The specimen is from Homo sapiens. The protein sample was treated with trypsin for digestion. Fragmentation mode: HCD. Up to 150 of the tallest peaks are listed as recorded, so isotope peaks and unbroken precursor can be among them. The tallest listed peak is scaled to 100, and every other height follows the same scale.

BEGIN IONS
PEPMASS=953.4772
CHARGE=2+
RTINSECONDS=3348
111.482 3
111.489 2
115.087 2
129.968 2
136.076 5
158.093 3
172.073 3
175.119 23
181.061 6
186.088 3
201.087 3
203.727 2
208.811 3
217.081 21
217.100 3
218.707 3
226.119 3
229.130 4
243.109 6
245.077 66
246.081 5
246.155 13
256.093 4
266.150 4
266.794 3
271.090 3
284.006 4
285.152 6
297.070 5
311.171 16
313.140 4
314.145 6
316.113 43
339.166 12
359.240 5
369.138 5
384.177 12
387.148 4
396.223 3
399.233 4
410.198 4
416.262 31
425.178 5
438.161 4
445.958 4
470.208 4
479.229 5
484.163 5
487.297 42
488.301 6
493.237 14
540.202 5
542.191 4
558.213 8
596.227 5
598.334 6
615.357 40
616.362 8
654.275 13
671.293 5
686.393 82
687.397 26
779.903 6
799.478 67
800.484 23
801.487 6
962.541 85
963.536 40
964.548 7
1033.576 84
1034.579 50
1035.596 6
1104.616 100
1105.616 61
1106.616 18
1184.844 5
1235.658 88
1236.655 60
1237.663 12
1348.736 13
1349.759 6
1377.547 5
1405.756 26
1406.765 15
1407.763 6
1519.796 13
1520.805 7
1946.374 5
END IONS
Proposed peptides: {"DEAANGLMAAYLAQAGLAR": 0.99}
Monoisotopic mass: 1904.9414 Da
Precursor error: -0.8 ppm
Intensity explained: 87%
Backbone bonds with an ion: 17 of 18
Neutral mass: 1904.940 Da
Residues the ladder does not order: D1-E2
Identified fragments: 175.119 (y1); 246.155 (y2); 359.240 (y3); 416.262 (y4); 487.297 (y5); 615.357 (y6); 686.393 (y7); 799.478 (y8); 962.541 (y9); 1033.576 (y10); 1104.616 (y11); 1235.658 (y12); 1348.736 (y13); 1405.756 (y14); 1519.796 (y15); 245.077 (b2); 316.113 (b3); 387.148 (b4); 558.213 (b6); 671.293 (b7); 158.093 (y1-NH3); 229.130 (y2-NH3); 399.233 (y4-NH3); 598.334 (y6-NH3); 369.138 (b4-H2O); 484.163 (b5-NH3); 540.202 (b6-H2O); 654.275 (b7-NH3); 217.081 (a2); 172.073 (internal-NG); 186.088 (internal-AN); 201.087 (internal-EA); 243.109 (internal-ANG); 314.145 (internal-AANG); 136.076 (Y immonium); 246.081 (b2 iso1); 488.301 (y5 iso1); 616.362 (y6 iso1); 687.397 (y7 iso1); 800.484 (y8 iso1); 801.487 (y8 iso2); 963.536 (y9 iso1); 964.548 (y9 iso2); 1034.579 (y10 iso1); 1105.616 (y11 iso1); 1106.616 (y11 iso2); 1236.655 (y12 iso1); 1237.663 (y12 iso2); 1406.765 (y14 iso1); 1407.763 (y14 iso2); 1520.805 (y15 iso1)